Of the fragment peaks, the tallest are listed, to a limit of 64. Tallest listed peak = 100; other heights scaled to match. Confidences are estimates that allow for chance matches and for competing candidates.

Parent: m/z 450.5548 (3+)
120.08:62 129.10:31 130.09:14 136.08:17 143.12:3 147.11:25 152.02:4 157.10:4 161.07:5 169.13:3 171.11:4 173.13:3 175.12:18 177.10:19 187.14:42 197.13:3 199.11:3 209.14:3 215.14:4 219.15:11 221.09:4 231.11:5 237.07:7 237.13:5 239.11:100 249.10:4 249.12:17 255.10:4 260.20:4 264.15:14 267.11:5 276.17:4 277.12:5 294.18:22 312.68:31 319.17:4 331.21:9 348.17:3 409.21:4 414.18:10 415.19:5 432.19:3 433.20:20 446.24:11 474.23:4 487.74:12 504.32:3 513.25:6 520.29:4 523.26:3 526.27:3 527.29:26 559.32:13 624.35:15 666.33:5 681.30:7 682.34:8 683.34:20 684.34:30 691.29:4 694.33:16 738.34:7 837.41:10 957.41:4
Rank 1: VFEHVNNTDFK
Assignment confidence: 0.99
Modified residues: none | Precursor error: +1.0 ppm | Explained intensity: 28% | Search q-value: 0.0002 | Precursor neutral mass: 1348.643 Da | Peptide ends: one end was not made by the enzyme | Order taken from the database: V1-E3, N6-T8
Ion assignments: immonium F (120.08), y(1)-H2O (129.10), y(1)-NH3 (130.09), y(1) (147.11), a(2) (219.15), y(2)-H2O (276.17), y(2) (294.18), y(3) (409.21), internal FEH (414.18), y(8)²⁺ (487.74), b(4) (513.25), y(6) (738.34), y(7) (837.41)

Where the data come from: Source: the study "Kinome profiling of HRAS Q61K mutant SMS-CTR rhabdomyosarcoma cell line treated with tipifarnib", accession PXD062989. This one is from Homo sapiens. Conditions of this sample: strain: SMS-CTR; material: rhabdomyosarcoma cell line; genotype: HRAS Q61K mutant; extract: multiplexed kinase inhibitor bead enrichment. Enzyme used for proteolysis: trypsin. Fragmentation: HCD; instrument: Q Exactive HF.